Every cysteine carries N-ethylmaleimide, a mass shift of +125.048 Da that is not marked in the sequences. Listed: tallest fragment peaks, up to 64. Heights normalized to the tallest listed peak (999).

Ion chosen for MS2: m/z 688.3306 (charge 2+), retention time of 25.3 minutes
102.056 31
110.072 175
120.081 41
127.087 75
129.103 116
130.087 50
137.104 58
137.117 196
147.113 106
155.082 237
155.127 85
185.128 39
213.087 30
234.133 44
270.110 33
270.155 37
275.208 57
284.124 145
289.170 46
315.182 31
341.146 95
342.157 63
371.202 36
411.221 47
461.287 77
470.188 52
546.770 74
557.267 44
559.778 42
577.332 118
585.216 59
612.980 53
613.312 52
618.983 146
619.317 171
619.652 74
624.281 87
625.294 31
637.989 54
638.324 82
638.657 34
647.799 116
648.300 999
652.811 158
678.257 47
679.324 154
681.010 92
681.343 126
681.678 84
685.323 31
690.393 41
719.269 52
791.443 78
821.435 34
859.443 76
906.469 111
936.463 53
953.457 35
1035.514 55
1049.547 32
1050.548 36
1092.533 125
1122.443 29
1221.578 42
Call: (+26)-AGEGEDTTQWKK [75%]
Measured neutral mass: 1374.647 Da
What each peak is: 102.056 -> Imm-E, 127.087 -> a2, 129.103 -> y1-H2O, 130.087 -> y1-NH3, 147.113 -> y1, 155.082 -> b2, 275.208 -> y2, 284.124 -> b3, 341.146 -> b4, 461.287 -> y3, 470.188 -> b5, 546.770 -> y9^2, 585.216 -> b6, 679.324 -> precursor-H2O^2, 690.393 -> y5, 791.443 -> y6, 906.469 -> y7, 1035.514 -> y8, 1092.533 -> y9, 1221.578 -> y10

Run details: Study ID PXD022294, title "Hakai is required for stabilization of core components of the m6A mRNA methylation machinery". Origin (species): Drosophila melanogaster. Experimental condition: strain: S2R+; material: cells; silac mix: Hakai knockdown (heavy) vs lacZ control knockdown (light), forward. Digestion enzyme: trypsin. Instrument: Q Exactive Plus, HCD.